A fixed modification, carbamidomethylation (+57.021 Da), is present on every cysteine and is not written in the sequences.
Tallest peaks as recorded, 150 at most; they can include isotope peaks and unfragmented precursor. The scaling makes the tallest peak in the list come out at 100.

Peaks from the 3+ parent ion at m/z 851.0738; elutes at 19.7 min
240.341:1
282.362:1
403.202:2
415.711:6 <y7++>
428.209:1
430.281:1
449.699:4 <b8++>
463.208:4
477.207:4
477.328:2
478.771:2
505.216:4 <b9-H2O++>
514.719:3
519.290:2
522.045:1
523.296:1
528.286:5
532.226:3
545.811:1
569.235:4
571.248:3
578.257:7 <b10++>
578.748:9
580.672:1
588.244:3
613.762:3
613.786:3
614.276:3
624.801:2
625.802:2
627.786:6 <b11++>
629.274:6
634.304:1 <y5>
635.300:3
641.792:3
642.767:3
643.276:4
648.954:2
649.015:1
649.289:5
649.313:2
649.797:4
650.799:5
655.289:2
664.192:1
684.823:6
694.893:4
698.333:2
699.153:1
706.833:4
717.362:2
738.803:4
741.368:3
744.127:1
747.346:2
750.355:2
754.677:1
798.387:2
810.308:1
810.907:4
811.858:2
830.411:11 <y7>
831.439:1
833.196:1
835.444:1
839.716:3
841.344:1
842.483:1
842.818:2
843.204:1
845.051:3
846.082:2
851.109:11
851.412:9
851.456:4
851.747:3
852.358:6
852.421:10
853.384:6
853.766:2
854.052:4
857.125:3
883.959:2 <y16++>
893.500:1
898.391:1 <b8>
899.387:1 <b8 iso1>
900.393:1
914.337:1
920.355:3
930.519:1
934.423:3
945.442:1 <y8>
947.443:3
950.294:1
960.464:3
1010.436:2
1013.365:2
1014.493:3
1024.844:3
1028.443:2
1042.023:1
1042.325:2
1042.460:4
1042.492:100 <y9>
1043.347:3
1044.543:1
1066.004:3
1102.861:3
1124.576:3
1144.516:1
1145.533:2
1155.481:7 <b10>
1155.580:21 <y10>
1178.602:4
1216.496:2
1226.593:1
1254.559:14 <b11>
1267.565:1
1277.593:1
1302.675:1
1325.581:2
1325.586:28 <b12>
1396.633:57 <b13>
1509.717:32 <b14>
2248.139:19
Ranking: {"VEHMACGIEQVAALPDPVGECIR": 0.90}
Monoisotopic mass: 2550.2029 Da; Precursor error: -1.3 ppm; Share of listed intensity explained: 51%; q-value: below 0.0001; From protein: Gamma-glutamyl phosphate reductase (proA, B2UNZ6); Taxon: Akkermansia muciniphila

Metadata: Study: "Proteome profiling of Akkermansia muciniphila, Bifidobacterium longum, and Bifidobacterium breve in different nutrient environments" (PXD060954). The sample originates from Akkermansia muciniphila ATCC BAA-835. Protein digestion was performed with trypsin. The instrument in this experiment was timsTOF Pro.